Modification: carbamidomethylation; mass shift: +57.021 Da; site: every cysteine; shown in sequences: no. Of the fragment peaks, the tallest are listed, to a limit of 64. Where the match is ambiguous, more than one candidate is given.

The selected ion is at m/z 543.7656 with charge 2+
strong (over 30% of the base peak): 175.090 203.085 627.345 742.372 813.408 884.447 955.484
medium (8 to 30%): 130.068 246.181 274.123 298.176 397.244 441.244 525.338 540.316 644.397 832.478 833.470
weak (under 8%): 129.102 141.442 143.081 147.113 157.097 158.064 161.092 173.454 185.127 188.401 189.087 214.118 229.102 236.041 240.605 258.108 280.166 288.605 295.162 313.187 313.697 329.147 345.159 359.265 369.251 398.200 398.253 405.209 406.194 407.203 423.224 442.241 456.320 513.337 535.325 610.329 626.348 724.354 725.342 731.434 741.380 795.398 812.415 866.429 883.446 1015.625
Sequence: MAAADSVQQR(+10.01)
Probability correct: 99%
Modifications: a heavy SILAC label on R10
Precursor error: +0.3 ppm
Intensity explained: 70%
Cleavages seen: 9 of 9
Species: Homo sapiens
Observed mass: 1085.517 Da
Residues whose order the peaks leave open: none
Identified fragments:
185.127	y1
313.187	y2
441.244	y3
540.316	y4
627.345	y5
742.372	y6
813.408	y7
884.447	y8
955.484	y9
203.085	b2
274.123	b3
345.159	b4
724.354	y6-H2O
725.342	y6-NH3
795.398	y7-H2O
398.200	y7-H2O(2+)
866.429	y8-H2O
175.090	a2
143.081	int(AA)
214.118	int(AAA)
258.108	int(AAD)
329.147	int(AAAD)

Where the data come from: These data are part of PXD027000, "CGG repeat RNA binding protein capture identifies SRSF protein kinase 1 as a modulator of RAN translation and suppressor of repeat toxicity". Biological source: Homo sapiens. The study captures proteins bound to CGG repeat RNA inside cells to find regulators of repeat-associated non-AUG (RAN) translation in FXTAS. HEK293T cells were SILAC-labelled, with light cells expressing a PP7-tagged AUG-nLuc control RNA, medium cells a CGG100 repeat RNA and heavy cells a GGGGCC70 repeat RNA. Tagged RNAs were pulled down via FLAG-tagged PP7 coat protein under basal conditions or after thapsigargin-induced stress, in two independent experiments. Digested with trypsin. Precursors were fragmented using HCD; instrument: Orbitrap Fusion.